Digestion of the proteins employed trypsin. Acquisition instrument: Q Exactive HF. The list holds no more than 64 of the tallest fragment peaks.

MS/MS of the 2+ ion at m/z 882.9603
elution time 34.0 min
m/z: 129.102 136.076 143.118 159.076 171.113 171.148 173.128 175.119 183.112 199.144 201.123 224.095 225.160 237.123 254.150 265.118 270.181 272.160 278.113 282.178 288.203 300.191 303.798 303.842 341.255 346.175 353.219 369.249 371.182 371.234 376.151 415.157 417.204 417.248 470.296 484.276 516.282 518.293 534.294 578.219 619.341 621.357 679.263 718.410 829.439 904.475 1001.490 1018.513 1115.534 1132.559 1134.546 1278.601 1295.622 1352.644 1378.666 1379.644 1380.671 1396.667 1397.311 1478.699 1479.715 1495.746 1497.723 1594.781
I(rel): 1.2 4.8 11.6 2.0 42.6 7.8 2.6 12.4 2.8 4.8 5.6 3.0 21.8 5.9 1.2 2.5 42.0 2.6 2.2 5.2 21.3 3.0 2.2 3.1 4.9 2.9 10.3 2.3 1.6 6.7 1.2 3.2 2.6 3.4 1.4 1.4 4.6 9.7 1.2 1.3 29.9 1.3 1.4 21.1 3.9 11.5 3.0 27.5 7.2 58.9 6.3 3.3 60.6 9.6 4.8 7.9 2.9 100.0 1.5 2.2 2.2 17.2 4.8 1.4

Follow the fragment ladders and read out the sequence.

The precursor m/z of 882.9603 at charge 2+ translates to a neutral mass of 1763.906 Da.

In the y series, reading runs from the C-terminus and begins at water plus a proton (19.018):
y1 175.119: +156.101 = R
y2 288.203: +113.084 = L/I
y3 417.248: +129.045 = E
y4 518.293: +101.045 = T
y5 619.341: +101.048 = T
y6 718.410: +99.069 = V
y7 904.475: +186.065 = E(+57.02)
y8 1018.513: +114.038 = N
y9 1132.559: +114.046 = N
y10 1295.622: +163.063 = Y
y11 1396.667: +101.045 = T
y12 1495.746: +99.079 = V
Taking the last y ion from MH+ leaves 269.17 = a gap consistent with L/I + R

Take a proton (1.007) as the start and read the b series from the N-terminus:
b2 171.113: +170.106 = a gap consistent with A + V, or G + L/I
b3 270.181: +99.068 = V
b4 369.249: +99.068 = V
b5 470.296: +101.047 = T

Result: <170.106>VVTYNNE[+57.0215]VTTELR, incomplete where a mass is shown. I and L are not distinguished.

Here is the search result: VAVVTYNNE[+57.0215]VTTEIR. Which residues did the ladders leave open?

- VA: calculated 170.106, observed 170.106
The peptide's calculated mass is 1763.905 Da.

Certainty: fairly confident, 90%
What each peak is:
  136.076 immonium Y
  143.118 a2
  171.113 b2
  171.148 int. VV-CO
  173.128 int. VT-CO
  175.119 y1
  183.112 int. VT-H2O
  199.144 int. VV
  201.123 int. VT
  237.123 int. TY-CO
  265.118 int. TY
  270.181 b3
  278.113 int. YN
  282.178 int. VVT-H2O
  288.203 y2
  300.191 int. VVT
  341.255 a4
  369.249 b4
  415.157 int. NNE[+57.0215]
  417.248 y3
  470.296 b5
  518.293 y4
  578.219 int. YNNE[+57.0215]
  619.341 y5
  718.410 y6
  904.475 y7
  1001.490 y8-NH3
  1018.513 y8
  1115.534 y9-NH3
  1132.559 y9
  1278.601 y10-NH3
  1295.622 y10
  1378.666 y11-H2O
  1379.644 y11-NH3
  1396.667 y11
  1478.699 y12-NH3
  1495.746 y12